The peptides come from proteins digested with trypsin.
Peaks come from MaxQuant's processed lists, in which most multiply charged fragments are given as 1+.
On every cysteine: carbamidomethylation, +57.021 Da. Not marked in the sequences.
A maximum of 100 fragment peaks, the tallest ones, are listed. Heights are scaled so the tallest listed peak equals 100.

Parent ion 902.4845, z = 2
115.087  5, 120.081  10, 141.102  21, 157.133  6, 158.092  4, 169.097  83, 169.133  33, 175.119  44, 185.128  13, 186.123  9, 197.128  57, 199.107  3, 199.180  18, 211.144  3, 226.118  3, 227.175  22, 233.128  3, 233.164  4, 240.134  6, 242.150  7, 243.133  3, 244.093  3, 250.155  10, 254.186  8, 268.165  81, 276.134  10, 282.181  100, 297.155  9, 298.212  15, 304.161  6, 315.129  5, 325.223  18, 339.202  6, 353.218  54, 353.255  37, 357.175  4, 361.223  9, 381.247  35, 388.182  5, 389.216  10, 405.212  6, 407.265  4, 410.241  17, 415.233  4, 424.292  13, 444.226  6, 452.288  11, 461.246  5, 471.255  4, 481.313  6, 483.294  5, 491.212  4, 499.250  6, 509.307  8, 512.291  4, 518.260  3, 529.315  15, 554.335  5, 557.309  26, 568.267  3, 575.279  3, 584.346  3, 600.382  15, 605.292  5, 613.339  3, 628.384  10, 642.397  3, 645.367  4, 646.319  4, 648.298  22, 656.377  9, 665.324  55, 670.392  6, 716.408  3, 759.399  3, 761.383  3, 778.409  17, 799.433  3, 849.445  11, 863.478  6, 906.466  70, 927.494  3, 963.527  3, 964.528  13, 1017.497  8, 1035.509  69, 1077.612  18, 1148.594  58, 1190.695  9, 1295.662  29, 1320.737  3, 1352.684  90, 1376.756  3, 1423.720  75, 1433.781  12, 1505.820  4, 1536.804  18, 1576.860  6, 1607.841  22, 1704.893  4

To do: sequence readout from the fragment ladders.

The precursor at m/z 902.4845 with charge 2+ has a neutral mass of 1802.954 Da.

y ladder, starting at 19.018 for water plus a proton, read from the C-terminus:
y1 175.119: +156.101 = R
y2 304.161: +129.042 = E
y3 405.212: +101.051 = T
y4 568.267: +163.055 = Y
y5 665.324: +97.057 = P
y6 778.409: +113.085 = L/I
y7 849.445: +71.036 = A
y8 906.466: +57.021 = G
y9 1035.509: +129.043 = E
y10 1148.594: +113.085 = L/I
y11 1295.662: +147.068 = F
y12 1352.684: +57.022 = G
y13 1423.720: +71.036 = A
y14 1536.804: +113.084 = L/I
y15 1607.841: +71.037 = A
y16 1704.893: +97.052 = P
MH+ minus the last y ion: 99.07 = V

b series, N-terminal end first, starting from the mass of a proton (1.007):
b2 197.128: +196.121 = a gap (could be P + V, in either order)
b3 268.165: +71.037 = A
b4 381.247: +113.082 = L/I
b5 452.288: +71.041 = A
b6 509.307: +57.019 = G
b7 656.377: +147.070 = F

Result: VPALAGFIEGALPYTER, 1802.957 Da (calculated). The ladders do not distinguish L from I.

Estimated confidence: 99%
Fragment ions:
y1: 175.119
y2: 304.161
y3: 405.212
y4: 568.267
y5: 665.324
y6: 778.409
y7: 849.445
y8: 906.466
y9: 1035.509
y9²⁺: 518.260
y10: 1148.594
y11: 1295.662
y12: 1352.684
y13: 1423.720
y14: 1536.804
y15: 1607.841
y16: 1704.893
b2: 197.128
b3: 268.165
b4: 381.247
b5: 452.288
b6: 509.307
b7: 656.377
y1-NH3: 158.092
y3-NH3: 388.182
y5-NH3: 648.298
y6-NH3: 761.383
y9-H2O: 1017.497
b3-H2O: 250.155
a2: 169.133
a4: 353.255
a5: 424.292
a6: 481.313
a7: 628.384
internal PA-CO: 141.102
internal AL-CO: 157.133
internal PA: 169.097
internal AL: 185.128
internal LP: 211.144
internal LAG: 242.150
internal IE: 243.133
internal AGF: 276.134
internal PAL: 282.181
internal GALP: 339.202
internal PALA: 353.218
internal LAGF: 389.216
internal PALAG: 410.241
internal PYTE: 491.212
internal PALAGF: 557.309
imm. F: 120.081